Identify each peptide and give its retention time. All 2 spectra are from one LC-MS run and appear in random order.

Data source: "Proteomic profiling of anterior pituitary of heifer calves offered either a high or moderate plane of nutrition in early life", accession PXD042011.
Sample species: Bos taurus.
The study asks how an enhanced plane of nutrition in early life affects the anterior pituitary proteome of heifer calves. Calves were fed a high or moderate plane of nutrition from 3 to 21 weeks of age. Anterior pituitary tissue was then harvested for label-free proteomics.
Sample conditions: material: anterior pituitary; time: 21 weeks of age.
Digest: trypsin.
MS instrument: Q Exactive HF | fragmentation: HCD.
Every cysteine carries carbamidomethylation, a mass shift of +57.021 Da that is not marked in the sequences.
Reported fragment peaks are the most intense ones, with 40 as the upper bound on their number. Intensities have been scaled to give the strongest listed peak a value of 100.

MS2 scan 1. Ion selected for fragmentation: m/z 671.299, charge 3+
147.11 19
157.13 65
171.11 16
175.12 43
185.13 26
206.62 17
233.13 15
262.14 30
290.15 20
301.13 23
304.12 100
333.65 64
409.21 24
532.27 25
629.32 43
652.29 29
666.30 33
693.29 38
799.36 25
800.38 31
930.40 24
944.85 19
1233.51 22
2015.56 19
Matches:
1. HYIHDLSSEMFNEFDK [99%]
Explained peaks:
- 147.11: y1
- 262.14: y2
- 301.13: b2
- 304.12: SSE internal
- 333.65: b5^2
- 409.21: y3
- 652.29: y5
- 666.30: b5
- 799.36: y6
- 930.40: y7
- 1233.51: y10
RT: 65.1 min

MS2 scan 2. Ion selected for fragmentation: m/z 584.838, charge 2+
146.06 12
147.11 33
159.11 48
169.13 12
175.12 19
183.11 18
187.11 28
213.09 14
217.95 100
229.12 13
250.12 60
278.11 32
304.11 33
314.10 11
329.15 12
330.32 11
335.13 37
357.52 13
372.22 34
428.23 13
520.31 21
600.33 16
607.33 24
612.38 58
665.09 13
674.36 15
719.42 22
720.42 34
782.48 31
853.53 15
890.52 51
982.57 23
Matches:
1. SVEAGLPLQVR [99%]
Explained peaks:
- 159.11: a2
- 175.12: y1
- 187.11: b2
- 612.38: y5
- 782.48: y7
- 853.53: y8
- 982.57: y9
RT: 53.3 min